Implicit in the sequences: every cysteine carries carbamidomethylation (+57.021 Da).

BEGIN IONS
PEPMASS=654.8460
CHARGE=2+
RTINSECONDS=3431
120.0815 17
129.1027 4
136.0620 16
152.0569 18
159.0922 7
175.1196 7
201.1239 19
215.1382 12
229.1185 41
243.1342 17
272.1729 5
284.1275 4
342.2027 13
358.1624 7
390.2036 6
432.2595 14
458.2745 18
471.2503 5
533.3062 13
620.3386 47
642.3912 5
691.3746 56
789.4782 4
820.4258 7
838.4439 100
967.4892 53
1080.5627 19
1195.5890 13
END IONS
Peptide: LDLEFASTGLSR, 99%
Modified residues: none
Molecular formula: C57H93N15O20
Intensity explained: 85%
Source protein: Glycosyl transferase (BruAb1_0563, Q57EJ0)
Order not fixed by the main ion series: G9-S11
Peak identities: y1 = 175.1196, y4 = 432.2595, y5 = 533.3062, y6 = 620.3386, y7 = 691.3746, y8 = 838.4439, y9 = 967.4892, y10 = 1080.5627, y11 = 1195.5890, b2 = 229.1185, b3 = 342.2027, b4 = 471.2503, y8-H2O = 820.4258, a2 = 201.1239, internal-LE-CO = 215.1382, internal-LE = 243.1342, internal-DLE = 358.1624, internal-LEF = 390.2036, imm. F = 120.0815

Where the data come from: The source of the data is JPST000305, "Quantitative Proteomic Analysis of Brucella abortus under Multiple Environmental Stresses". Species of origin: Brucella abortus. Sample details: strain: 104-M; material: cells. Proteins were subjected to digestion with trypsin. Which instrument? Q Exactive.